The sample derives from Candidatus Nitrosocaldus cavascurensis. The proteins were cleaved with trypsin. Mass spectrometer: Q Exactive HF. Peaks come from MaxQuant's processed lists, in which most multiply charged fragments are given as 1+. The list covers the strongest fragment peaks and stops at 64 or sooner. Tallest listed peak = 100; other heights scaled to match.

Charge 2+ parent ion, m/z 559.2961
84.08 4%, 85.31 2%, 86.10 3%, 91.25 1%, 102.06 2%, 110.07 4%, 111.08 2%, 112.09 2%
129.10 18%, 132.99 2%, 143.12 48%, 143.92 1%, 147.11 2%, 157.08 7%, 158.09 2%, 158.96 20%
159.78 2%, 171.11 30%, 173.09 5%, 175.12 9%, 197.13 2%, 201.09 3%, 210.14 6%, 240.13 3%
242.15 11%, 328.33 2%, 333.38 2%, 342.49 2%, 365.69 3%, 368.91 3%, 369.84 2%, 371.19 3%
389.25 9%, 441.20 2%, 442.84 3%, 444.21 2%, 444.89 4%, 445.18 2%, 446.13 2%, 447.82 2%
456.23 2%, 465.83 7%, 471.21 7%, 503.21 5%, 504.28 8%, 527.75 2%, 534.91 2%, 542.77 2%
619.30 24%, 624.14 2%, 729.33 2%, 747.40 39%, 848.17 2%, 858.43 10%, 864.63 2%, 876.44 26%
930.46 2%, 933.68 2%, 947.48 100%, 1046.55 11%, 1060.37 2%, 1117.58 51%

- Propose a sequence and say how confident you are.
  AVAEKDDTIR - 99%

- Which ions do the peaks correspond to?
  84.08 Imm-K-NH3; 86.10 Imm-L/I; 102.06 Imm-E; 112.09 Imm-R-NH3; 143.12 a_2; 158.09 y_1-NH3; 171.11 b_2; 173.09 internal-AE-CO; 175.12 y_1; 201.09 internal-AE; 242.15 b_3; 365.69 y_6-NH3 2+; 371.19 b_4; 389.25 y_3; 444.21 internal-AEKD; 504.28 y_4; 619.30 y_5; 729.33 b_7; 747.40 y_6; 858.43 y_7-H2O; 876.44 y_7; 947.48 y_8; 1046.55 y_9; 1117.58 parent

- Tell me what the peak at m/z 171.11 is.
  The signal at m/z 171.11 is annotated b_2: the first 2 residues (AV), charge 1+.

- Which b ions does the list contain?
  b2, b3, b4 and b7.